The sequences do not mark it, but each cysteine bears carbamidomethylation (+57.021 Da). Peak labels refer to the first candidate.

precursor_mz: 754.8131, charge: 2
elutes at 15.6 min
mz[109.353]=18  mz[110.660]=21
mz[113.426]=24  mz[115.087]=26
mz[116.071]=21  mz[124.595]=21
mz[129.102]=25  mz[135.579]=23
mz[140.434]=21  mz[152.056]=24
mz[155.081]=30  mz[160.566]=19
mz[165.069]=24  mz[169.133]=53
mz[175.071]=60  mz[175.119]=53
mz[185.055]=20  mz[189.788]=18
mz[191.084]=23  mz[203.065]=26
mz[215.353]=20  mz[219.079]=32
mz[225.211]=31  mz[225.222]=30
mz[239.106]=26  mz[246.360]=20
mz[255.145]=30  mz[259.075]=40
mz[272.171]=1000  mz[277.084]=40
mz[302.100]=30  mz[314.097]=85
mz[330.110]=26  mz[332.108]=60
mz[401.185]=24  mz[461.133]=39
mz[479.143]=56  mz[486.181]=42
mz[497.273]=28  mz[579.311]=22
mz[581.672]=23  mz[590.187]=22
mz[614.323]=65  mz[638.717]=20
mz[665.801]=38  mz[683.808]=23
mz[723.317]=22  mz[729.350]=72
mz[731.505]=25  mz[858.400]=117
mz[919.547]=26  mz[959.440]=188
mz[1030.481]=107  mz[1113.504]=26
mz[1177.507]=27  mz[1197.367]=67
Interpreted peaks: 175.119 y1 +R, 272.171 y2 +P, 614.323 y5 +VQD, 729.350 y6 +D, 858.400 y7 +E, 959.440 y8 +T, 1030.481 y9 +A, 1177.507 y10 +M[+15.9949], 203.065 b2 +DS, 332.108 b3 +E, 479.143 b4 +M[+15.9949], 255.145 y2-NH3, 185.055 b2-H2O, 314.097 b3-H2O, 461.133 b4-H2O, 486.181 b5-CH4SO, 175.071 a2, 191.084 internal M[+15.9949]A-CO, 219.079 internal M[+15.9949]A, 259.075 internal EM[+15.9949]-H2O, 277.084 internal EM[+15.9949]
Putative IDs:
- DSEM[+15.9949]ATEDVQDPR	0.99
PTMs: oxidation on M4 | Calculated mass: 1507.6097 Da | Share of listed intensity explained: 70% | Observed mass: 1507.612 Da

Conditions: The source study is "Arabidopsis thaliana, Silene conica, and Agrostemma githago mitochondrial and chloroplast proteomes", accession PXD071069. The digesting enzyme was trypsin. Peptides were fragmented with HCD and the spectra were recorded on Q Exactive HF.